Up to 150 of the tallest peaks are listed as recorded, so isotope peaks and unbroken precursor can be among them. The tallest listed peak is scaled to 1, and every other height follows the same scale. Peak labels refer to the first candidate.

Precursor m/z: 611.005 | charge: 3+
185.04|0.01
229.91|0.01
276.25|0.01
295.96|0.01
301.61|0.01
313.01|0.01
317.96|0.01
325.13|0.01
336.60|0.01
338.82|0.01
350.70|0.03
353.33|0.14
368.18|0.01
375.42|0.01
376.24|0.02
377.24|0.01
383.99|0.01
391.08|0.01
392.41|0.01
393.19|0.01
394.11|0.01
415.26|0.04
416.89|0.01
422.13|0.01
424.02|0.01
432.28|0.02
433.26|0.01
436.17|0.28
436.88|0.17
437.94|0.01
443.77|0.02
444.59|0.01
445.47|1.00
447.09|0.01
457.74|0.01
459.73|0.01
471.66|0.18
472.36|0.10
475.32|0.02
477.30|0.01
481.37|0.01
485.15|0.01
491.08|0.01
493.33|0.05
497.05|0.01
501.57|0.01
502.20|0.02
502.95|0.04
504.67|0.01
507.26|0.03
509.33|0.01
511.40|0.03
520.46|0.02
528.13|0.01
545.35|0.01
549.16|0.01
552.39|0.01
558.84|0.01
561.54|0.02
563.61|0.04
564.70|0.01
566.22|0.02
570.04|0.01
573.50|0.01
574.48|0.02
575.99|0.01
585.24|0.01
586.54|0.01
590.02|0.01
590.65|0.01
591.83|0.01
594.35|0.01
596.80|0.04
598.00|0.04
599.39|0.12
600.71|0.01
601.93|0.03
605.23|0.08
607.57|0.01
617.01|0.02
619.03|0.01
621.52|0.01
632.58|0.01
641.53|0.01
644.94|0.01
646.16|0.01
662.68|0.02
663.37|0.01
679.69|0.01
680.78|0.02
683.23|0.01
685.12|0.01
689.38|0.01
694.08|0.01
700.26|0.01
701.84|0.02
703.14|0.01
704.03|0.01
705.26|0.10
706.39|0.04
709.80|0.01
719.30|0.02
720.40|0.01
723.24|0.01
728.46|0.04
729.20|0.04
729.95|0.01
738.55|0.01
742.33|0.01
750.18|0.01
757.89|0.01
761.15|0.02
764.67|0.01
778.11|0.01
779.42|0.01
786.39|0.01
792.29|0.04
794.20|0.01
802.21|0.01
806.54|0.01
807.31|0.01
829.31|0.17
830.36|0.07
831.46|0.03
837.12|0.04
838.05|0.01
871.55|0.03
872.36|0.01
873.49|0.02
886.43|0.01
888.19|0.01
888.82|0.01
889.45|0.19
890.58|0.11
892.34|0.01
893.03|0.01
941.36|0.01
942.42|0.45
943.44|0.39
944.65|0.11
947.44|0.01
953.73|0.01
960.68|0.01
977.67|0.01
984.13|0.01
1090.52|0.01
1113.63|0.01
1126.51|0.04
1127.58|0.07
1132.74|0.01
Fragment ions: {"376.24": "y1", "507.26": "y2", "705.26": "y4", "353.33": "y4^2", "792.29": "y5", "889.45": "y6", "445.47": "y6^2", "829.31": "b5", "942.42": "b6", "471.66": "b6^2", "520.46": "b7^2", "1126.51": "b8", "436.17": "y6-H2O^2", "511.40": "b7-H2O^2", "605.23": "precursor-H2O^3", "706.39": "y4 isotope", "830.36": "b5 isotope", "890.58": "y6 isotope"}
Peptide candidates:
- (+229.16)-QNEVEIPSPTMK(+229.16): 99%
Modifications: a TMT 6/10/11-plex tag on the N-terminus and a TMT 6/10/11-plex tag on K12; Calculated mass: 1829.9963 Da; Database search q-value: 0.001; Protein: 3',5'-cyclic-AMP phosphodiesterase 4A (PDE4A, P27815); Organism: Homo sapiens

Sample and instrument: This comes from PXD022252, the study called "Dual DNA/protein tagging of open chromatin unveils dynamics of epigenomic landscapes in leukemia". Species: Homo sapiens. Digestion protease: trypsin. Run on LTQ Orbitrap, fragmented with CID. Fragments were measured at unit resolution, so match them within 0.5 m/z.